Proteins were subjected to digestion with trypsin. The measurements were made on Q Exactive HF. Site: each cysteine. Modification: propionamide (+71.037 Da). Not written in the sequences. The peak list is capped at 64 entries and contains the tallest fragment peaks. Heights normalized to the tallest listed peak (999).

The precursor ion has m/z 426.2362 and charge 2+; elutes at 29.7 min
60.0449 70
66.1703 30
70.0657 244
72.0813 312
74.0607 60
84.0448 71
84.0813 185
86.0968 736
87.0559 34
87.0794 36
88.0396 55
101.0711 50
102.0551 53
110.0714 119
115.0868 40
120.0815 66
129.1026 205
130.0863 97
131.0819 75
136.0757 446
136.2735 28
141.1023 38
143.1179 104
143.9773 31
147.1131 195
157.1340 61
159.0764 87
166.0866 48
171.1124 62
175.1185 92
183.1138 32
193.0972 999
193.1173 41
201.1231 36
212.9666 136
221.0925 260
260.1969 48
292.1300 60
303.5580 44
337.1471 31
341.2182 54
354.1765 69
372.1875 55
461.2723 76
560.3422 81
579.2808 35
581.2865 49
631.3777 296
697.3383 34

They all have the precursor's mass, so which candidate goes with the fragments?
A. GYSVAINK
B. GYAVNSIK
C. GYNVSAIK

Answer B: GYAVNSIK. How many b and y ions does each candidate match? 3 for A, 7 for B and 4 for C.

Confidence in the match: fairly confident, 95%
Fragment annotation:
60.0449,Imm-S
72.0813,Imm-V
84.0813,Imm-K-NH3
86.0968,Imm-L/I
87.0559,Imm-N
129.1026,y1-H2O
130.0863,y1-NH3
136.0757,Imm-Y
143.1179,internal AV-CO
147.1131,y1
171.1124,internal AV
183.1138,internal SI-H2O
193.0972,a2
201.1231,internal SI
221.0925,b2
260.1969,y2
292.1300,b3
372.1875,internal AVNS
461.2723,y4
560.3422,y5
631.3777,y6